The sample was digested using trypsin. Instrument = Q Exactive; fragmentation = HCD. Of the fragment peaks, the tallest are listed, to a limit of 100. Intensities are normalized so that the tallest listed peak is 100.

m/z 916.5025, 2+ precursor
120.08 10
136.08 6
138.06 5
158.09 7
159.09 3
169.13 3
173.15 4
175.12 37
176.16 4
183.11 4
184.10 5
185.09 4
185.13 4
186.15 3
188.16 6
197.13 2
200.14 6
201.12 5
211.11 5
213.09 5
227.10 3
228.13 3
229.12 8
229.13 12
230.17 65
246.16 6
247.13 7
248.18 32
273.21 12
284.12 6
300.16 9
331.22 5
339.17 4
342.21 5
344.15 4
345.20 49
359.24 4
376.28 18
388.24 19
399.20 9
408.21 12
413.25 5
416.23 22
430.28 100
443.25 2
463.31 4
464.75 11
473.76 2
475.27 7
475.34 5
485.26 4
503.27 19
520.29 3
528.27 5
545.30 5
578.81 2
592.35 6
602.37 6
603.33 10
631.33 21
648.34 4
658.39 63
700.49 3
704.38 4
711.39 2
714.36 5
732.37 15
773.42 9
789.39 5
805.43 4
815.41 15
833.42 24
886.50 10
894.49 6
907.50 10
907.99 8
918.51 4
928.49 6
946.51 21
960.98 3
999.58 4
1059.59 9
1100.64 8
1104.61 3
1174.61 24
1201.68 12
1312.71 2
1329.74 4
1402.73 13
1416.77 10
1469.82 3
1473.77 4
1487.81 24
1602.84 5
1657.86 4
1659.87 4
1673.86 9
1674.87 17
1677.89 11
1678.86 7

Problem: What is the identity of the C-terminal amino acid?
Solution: R = arginine.

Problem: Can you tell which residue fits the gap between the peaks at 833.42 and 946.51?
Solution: The spacing of 113.09 matches leucine or isoleucine (L/I), whose residue mass is 113.08.

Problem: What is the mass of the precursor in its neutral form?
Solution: Taking the proton mass 1.00728 off the m/z and then multiplying by 2 gives 1830.990 Da.

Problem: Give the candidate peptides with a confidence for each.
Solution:
#1 [+229.1629]-DASQTTLLDLDALAR | confident

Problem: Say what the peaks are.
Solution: 158.09 = y1-NH3 | 175.12 = y1 | 185.13 = internal AL | 201.12 = internal LD-CO | 229.12 = internal LD | 229.13 = y2-NH3 | 230.17 = intact tag | 246.16 = y2 | 300.16 = internal LDA | 342.21 = y3-NH3 | 344.15 = internal DLD | 345.20 = b1 | 359.24 = y3 | 388.24 = a2 | 413.25 = y4-NH3 | 416.23 = b2 | 430.28 = y4 | 443.25 = internal TLLD | 475.27 = a3 | 485.26 = b3-H2O | 503.27 = b3 | 528.27 = y5-NH3 | 545.30 = y5 | 603.33 = a4 | 631.33 = b4 | 658.39 = y6 | 704.38 = a5 | 714.36 = b5-H2O | 732.37 = b5 | 773.42 = y7 | 805.43 = a6 | 815.41 = b6-H2O | 833.42 = b6 | 886.50 = y8 | 907.50 = p-H2O 2+ | 907.99 = p-NH3 2+ | 918.51 = a7 | 928.49 = b7-H2O | 946.51 = b7 | 999.58 = y9 | 1059.59 = b8 | 1100.64 = y10 | 1174.61 = b9 | 1201.68 = y11 | 1312.71 = y12-NH3 | 1329.74 = y12 | 1402.73 = b11 | 1416.77 = y13 | 1473.77 = b12 | 1487.81 = y14

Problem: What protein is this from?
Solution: Ubiquitin carboxyl-terminal hydrolase 34 (USP34, Q70CQ2), residues 1749 to 1763.

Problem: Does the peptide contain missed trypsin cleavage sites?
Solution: No.

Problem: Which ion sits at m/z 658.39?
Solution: The signal at m/z 658.39 corresponds to y6, namely the last 6 residues (LDALAR), charge 1+.